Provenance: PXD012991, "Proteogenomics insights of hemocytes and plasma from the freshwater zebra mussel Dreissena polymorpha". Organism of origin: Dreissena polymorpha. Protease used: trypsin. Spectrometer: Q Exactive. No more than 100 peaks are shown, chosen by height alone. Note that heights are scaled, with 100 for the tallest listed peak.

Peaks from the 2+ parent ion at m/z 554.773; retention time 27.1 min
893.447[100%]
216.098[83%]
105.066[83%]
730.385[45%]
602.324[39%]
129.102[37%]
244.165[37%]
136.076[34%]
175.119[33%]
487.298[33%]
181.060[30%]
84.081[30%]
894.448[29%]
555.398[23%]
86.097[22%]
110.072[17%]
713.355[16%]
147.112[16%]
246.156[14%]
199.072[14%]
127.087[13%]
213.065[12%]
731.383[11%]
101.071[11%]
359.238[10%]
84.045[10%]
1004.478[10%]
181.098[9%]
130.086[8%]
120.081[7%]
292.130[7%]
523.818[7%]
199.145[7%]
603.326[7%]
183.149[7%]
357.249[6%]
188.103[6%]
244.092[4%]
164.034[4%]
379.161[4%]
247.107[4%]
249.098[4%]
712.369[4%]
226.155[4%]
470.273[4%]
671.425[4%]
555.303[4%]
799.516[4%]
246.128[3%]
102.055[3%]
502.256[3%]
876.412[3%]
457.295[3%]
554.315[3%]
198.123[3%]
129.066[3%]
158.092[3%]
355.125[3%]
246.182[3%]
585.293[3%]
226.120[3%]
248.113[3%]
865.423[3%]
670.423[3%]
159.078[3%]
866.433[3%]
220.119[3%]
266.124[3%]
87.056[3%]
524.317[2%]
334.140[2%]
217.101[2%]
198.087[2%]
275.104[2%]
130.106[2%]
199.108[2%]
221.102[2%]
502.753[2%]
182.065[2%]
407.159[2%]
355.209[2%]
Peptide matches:
* SQYQDQLAR (confidence 0.99)
PTMs: none
Formula: C46H73N15O17
Theoretical neutral mass: 1107.5309 Da
Bond coverage: 7 of 8
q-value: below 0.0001
Protein match: AAA+ ATPase domain-containing protein (DPMN_129490, A0A9D4JYB0)
Position in protein: 125-133
Organism: Dreissena polymorpha
Measured neutral mass: 1107.531 Da
What each peak is:
imm. Q-NH3: 84.045
imm. L/I: 86.097
imm. Q: 101.071
imm. Y: 136.076
y1-NH3: 158.092
y1: 175.119
a2: 188.103
b2-H2O: 198.087
b2-NH3: 199.072
b2: 216.098
b2 isotope: 217.101
internal-QD: 244.092
y2: 246.156
internal-QY: 292.130
y3: 359.238
b3: 379.161
internal-YQD: 407.159
y4-NH3: 470.273
y4: 487.298
y8-H2O++: 502.256
y8-H2O++ isotope: 502.753
y5-NH3: 585.293
y5: 602.324
y5 isotope: 603.326
y6-H2O: 712.369
y6-NH3: 713.355
y6: 730.385
y6 isotope: 731.383
y7-NH3: 876.412
y7: 893.447
y7 isotope: 894.448
y8-NH3: 1004.478